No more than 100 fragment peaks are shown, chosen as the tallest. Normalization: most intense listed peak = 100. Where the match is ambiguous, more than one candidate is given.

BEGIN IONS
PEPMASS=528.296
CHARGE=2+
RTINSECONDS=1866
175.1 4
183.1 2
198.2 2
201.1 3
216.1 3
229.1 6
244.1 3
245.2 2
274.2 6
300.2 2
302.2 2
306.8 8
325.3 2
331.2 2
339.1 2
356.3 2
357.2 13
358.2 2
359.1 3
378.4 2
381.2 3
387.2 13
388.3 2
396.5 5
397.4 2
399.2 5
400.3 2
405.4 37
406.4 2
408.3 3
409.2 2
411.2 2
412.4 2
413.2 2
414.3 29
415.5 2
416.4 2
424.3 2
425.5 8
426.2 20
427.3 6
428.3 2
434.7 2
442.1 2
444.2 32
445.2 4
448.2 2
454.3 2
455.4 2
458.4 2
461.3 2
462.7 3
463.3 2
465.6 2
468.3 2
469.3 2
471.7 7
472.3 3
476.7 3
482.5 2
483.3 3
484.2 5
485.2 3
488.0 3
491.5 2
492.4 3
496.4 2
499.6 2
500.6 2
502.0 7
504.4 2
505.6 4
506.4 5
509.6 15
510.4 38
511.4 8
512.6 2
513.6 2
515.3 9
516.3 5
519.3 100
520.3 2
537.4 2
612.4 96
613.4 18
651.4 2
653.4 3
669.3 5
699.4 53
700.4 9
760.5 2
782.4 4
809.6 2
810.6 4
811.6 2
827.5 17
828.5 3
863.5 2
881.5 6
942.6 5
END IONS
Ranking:
1) LDQSPGALVR [99%]
Modified residues: none | Calculated mass: 1054.5771 Da | Bonds covered: 9 of 9 | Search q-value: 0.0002 | Taxon: Haloferax volcanii | Observed mass: 1054.577 Da | Residues whose order the peaks leave open: none
Annotated peaks: 175.1 = y1, 274.2 = y2, 387.2 = y3, 458.4 = y4, 515.3 = y5, 612.4 = y6, 306.8 = y6^2, 699.4 = y7, 827.5 = y8, 414.3 = y8^2, 942.6 = y9, 229.1 = b2, 357.2 = b3, 444.2 = b4, 669.3 = b7, 782.4 = b8, 881.5 = b9, 809.6 = y8-H2O, 810.6 = y8-NH3, 405.4 = y8-H2O^2, 426.2 = b4-H2O, 201.1 = a2, 519.3 = precursor-H2O^2, 358.2 = b3 13C, 388.3 = y3 13C, 445.2 = b4 13C, 613.4 = y6 13C, 700.4 = y7 13C, 811.6 = y8-NH3 13C, 828.5 = y8 13C

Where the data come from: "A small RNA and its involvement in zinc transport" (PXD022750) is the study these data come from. Organism(s): Haloferax volcanii. Conditions of this sample: strain: H66; genotype: wild type; material: cells; extract: cytosolic fraction; medium: Hv-Ca medium with uracil; time: exponential phase (OD650 0.6-0.74). Protease used: trypsin. Fragmentation: CID; instrument: LTQ Orbitrap Velos. Fragment tolerance: 0.5 m/z.